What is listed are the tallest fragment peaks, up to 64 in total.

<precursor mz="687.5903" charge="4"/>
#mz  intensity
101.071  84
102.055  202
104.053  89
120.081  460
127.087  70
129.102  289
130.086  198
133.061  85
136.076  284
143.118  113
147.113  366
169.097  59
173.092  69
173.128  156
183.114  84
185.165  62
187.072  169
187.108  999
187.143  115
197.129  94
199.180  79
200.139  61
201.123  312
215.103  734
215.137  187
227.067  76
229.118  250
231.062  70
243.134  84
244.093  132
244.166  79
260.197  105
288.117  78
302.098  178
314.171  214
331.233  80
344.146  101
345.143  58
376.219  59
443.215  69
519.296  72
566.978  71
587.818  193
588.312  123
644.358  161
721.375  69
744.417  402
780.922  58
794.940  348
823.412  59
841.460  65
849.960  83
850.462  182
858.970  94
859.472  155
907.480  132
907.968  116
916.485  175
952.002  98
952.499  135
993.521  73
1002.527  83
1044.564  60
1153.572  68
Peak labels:
101.071 → Imm-Q
102.055 → Imm-E
104.053 → Imm-M
129.102 → y1-H2O
130.086 → y1-NH3
147.113 → y1
173.092 → int TA
173.128 → int LS-CO
183.114 → int LS-H2O
187.072 → int GE
187.108 → a2
187.143 → int TL-CO
197.129 → int TL-H2O
201.123 → int LS
215.103 → b2
215.137 → int TL
229.118 → int VE
244.093 → int DQ
260.197 → y2
288.117 → int GET
302.098 → int EN(+0.98)G
314.171 → b3
331.233 → y3
344.146 → int VEN(+0.98)
345.143 → int DQT
443.215 → b4
587.818 → y10++
644.358 → y11++
744.417 → y13++
794.940 → y14++
849.960 → y15-H2O++
850.462 → y15-NH3++
858.970 → y15++
859.472 → y15++ M+1
907.480 → y16-H2O++
907.968 → y16-NH3++
916.485 → y16++
952.002 → y17++
952.499 → y17++ M+1
993.521 → y18-H2O++
1002.527 → y18++
Ranking:
- DVVEN(+0.98)GETADQTLSLMEQLRGEALK - 0.98
PTMs: deamidation on N5
Molecular formula: C114H191N31O45S
Precursor error: -0.4 ppm
Intensity explained: 77%
Source protein: Glutamine--tRNA ligase (QARS1, P47897)
Precursor neutral mass: 2746.332 Da

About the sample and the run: This one is from Homo sapiens. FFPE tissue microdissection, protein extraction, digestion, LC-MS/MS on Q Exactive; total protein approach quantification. Experimental condition: material: colorectal tissue, microdissected cells (FFPE); clinical group: adenoma. The digest was prepared with trypsin. MS/MS fragmentation: HCD.